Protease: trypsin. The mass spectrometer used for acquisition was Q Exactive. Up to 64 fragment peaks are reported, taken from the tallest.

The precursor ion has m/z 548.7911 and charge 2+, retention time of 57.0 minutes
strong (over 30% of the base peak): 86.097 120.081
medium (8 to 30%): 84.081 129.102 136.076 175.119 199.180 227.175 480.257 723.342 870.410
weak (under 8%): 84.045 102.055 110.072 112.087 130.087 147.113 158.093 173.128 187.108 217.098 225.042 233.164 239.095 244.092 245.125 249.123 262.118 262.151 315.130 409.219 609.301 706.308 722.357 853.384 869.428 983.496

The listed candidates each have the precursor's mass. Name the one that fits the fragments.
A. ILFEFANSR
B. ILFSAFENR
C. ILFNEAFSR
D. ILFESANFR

Candidate C, ILFNEAFSR. Totals of matched b and y ions: 6 for A, 5 for B, 9 for C and 5 for D.

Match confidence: 0.99
Assignments: 175.119 y1; 262.151 y2; 409.219 y3; 480.257 y4; 609.301 y5; 723.342 y6; 870.410 y7; 983.496 y8; 227.175 b2; 158.093 y1-17; 245.125 y2-17; 853.384 y7-17; 199.180 a2; 244.092 int NE; 262.118 int FN; 315.130 int NEA; 84.045 imm. E-18; 86.097 imm. L/I; 102.055 imm. E; 112.087 imm. R-17; 120.081 imm. F